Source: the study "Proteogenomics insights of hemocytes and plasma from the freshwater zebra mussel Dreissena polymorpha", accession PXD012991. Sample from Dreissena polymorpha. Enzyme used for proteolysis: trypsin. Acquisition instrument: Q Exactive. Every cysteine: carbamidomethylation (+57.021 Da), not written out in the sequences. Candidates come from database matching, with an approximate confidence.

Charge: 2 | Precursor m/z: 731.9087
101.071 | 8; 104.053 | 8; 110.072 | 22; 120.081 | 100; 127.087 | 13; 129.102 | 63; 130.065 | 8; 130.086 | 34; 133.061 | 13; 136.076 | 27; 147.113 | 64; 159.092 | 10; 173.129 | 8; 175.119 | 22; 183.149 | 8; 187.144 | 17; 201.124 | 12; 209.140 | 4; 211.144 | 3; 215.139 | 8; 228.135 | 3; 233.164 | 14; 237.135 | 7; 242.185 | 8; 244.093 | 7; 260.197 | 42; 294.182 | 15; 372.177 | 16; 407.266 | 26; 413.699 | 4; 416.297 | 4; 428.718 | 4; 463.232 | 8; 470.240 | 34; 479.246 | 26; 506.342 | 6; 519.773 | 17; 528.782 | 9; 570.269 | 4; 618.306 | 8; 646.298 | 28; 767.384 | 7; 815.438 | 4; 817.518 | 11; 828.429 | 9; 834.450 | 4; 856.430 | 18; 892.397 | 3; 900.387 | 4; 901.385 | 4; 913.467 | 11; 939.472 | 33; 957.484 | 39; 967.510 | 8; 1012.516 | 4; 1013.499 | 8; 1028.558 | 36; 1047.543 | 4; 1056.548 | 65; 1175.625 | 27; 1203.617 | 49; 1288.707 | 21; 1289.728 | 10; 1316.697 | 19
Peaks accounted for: imm F (120.081) | b9 (1056.548) | y1 (147.113) | y1-H2O (129.102) | b10 (1203.617) | y2 (260.197) | b8 (957.484) | a9 (1028.558) | y1-NH3 (130.086) | b8-H2O 2+ (470.240) | b8-H2O (939.472) | b5 (646.298) | a10 (1175.625) | y3 (407.266) | b8 2+ (479.246) | a11 (1288.707) | b11 (1316.697) | b7 (856.430) | internal LT-CO (187.144) | b9-H2O 2+ (519.773) | b6 2+ (372.177) | internal TV (201.124) | y7 (817.518) | b9 2+ (528.782) | internal LT (215.139) | internal TV-CO (173.129) | y2-H2O (242.185) | internal LP-CO (183.149) | a5 (618.306) | b7 2+ (428.718) | internal LP (211.144)
Likeliest peptide: SRECLPLTVFLK
How sure: 0.98
Stretches of unproven order: S1-L5